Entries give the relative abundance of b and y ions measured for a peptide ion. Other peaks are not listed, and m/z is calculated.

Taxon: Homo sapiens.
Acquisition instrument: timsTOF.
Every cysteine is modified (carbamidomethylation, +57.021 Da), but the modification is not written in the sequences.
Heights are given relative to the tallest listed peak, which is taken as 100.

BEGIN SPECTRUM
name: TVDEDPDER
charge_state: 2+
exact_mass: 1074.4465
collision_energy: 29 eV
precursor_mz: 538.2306
mz	I	ion
419.188	31	y(3)
516.241	83	y(4)
560.220	38	b(5)
631.268	44	y(5)
760.311	100	y(6)
875.338	79	y(7)
END SPECTRUM

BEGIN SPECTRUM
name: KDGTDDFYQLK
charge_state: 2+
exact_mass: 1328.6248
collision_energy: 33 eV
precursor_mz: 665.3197
mz	I	ion
517.225	62	b(5)
632.252	45	b(6)
779.321	44	b(7)
813.414	100	y(6)
928.441	50	y(7)
942.384	21	b(8)
1070.443	47	b(9)
1086.510	72	y(9)
1183.527	81	b(10)
1201.537	45	y(10)
END SPECTRUM

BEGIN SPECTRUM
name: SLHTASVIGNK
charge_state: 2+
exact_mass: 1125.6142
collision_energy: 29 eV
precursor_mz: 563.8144
mz	I	ion
338.182	34	b(3)
431.261	43	y(4)
439.230	46	b(4)
597.299	41	b(6)
617.362	21	y(6)
688.399	55	y(7)
696.367	54	b(7)
789.446	100	y(8)
866.473	44	b(9)
926.505	27	y(9)
END SPECTRUM

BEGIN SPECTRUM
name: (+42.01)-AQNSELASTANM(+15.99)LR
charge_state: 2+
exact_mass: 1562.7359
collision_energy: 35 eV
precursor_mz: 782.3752
mz	I	ion
288.203	24	y(2)
356.156	39	b(3)
435.238	5	y(3)
443.188	39	b(4)
549.281	38	y(4)
572.231	45	b(5)
620.318	98	y(5)
685.315	28	b(6)
721.366	34	y(6)
756.352	36	b(7)
808.398	100	y(7)
843.384	34	b(8)
879.435	75	y(8)
992.519	26	y(9)
1121.562	34	y(10)
1208.594	35	y(11)
1276.547	13	b(12)
1322.637	55	y(12)
END SPECTRUM

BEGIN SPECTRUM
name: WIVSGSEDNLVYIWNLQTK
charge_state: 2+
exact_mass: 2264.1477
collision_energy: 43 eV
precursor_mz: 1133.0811
mz	I	ion
300.171	100	b(2)
376.219	91	y(3)
399.239	51	b(3)
486.271	55	b(4)
489.303	73	y(4)
603.346	50	y(5)
630.325	19	b(6)
759.367	49	b(7)
789.425	79	y(6)
874.394	22	b(8)
902.509	48	y(7)
988.437	50	b(9)
1065.573	12	y(8)
1101.521	25	b(10)
1164.641	58	y(9)
1277.725	23	y(10)
1363.653	45	b(12)
1476.737	52	b(13)
END SPECTRUM

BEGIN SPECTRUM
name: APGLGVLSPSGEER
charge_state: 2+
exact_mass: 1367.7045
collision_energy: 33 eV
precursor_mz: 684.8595
mz	I	ion
339.203	49	b(4)
396.224	100	b(5)
490.226	52	y(4)
495.293	50	b(6)
674.310	51	y(6)
695.409	38	b(8)
792.461	37	b(9)
874.427	62	y(8)
1030.516	22	y(10)
1143.600	25	y(11)
END SPECTRUM

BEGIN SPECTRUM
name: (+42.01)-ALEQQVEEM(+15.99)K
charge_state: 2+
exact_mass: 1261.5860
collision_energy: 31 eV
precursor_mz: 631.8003
mz	I	ion
294.148	44	y(2)
423.191	36	y(3)
484.240	13	b(4)
552.233	100	y(4)
612.299	54	b(5)
651.302	29	y(5)
711.367	50	b(6)
779.360	44	y(6)
907.419	55	y(7)
969.452	33	b(8)
1036.462	52	y(8)
1149.546	12	y(9)
END SPECTRUM

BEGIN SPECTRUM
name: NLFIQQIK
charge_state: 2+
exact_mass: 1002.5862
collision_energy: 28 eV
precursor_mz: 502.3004
mz	I	ion
260.197	45	y(2)
375.203	29	b(3)
388.255	38	y(3)
516.314	32	y(4)
616.345	19	b(5)
629.398	31	y(5)
776.466	100	y(6)
889.551	10	y(7)
END SPECTRUM

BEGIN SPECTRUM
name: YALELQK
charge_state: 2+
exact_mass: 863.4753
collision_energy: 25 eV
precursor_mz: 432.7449
mz	I	ion
235.108	29	b(2)
275.171	31	y(2)
388.255	37	y(3)
477.234	64	b(4)
517.298	21	y(4)
590.318	25	b(5)
630.382	100	y(5)
701.419	38	y(6)
END SPECTRUM

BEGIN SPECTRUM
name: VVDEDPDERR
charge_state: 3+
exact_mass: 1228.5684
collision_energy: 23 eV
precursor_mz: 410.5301
mz	I	ion
230.635	21	y(3)++
336.675	16	y(5)++
458.710	18	y(7)++
460.263	16	y(3)
516.223	100	y(8)++
558.241	9	b(5)
565.757	34	y(9)++
575.290	15	y(4)
770.320	14	b(7)
END SPECTRUM

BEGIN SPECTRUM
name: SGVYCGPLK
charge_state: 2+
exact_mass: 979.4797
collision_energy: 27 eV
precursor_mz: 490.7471
mz	I	ion
260.197	59	y(2)
357.250	40	y(3)
407.193	31	b(4)
414.271	12	y(4)
574.302	54	y(5)
737.365	100	y(6)
836.433	58	y(7)
893.455	20	y(8)
END SPECTRUM